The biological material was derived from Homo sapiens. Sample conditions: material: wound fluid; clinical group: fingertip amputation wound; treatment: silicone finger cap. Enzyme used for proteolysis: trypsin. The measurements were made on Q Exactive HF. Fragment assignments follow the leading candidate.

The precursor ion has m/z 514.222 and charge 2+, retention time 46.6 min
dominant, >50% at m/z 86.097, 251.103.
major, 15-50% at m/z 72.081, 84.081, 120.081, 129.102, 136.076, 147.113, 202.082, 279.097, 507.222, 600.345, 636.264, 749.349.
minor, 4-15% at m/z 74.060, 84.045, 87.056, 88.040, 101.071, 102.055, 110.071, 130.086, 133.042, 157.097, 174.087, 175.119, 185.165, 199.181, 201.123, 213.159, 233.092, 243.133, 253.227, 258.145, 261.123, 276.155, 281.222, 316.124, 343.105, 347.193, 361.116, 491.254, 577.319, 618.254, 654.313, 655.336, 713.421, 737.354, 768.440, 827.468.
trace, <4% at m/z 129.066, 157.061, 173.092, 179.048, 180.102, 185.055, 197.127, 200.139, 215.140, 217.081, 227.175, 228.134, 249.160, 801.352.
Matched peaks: {"147.113": "y1 +K", "276.155": "y2 +E", "347.193": "y3 +A", "507.222": "y4 +C[+57.0215]", "636.264": "y5 +E", "749.349": "y6 +I", "279.097": "b2 +DY", "129.102": "y1-18", "130.086": "y1-17", "258.145": "y2-18", "618.254": "y5-18", "88.040": "a1", "251.103": "a2", "215.140": "IE-28 internal", "243.133": "IE internal", "343.105": "EC[+57.0215]A-18 internal", "361.116": "EC[+57.0215]A internal", "84.045": "immonium E-18", "84.081": "immonium K-17", "86.097": "immonium L/I", "102.055": "immonium E", "133.042": "immonium C(cam)", "136.076": "immonium Y"}
Call: DYIEC[+57.0215]AEK
Posterior probability: 99%
Lower-ranked matches: none close
Mods: carbamidomethylation on C5 | Chemical formula: C43H66N10O17S | Theoretical neutral mass: 1026.4328 Da | Bonds covered: 6 of 7 | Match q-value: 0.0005 | From protein: Serpin B7 (SERPINB7, O75635) | Residues: 113-120 | Protein's organism: Homo sapiens | Precursor neutral mass: 1026.429 Da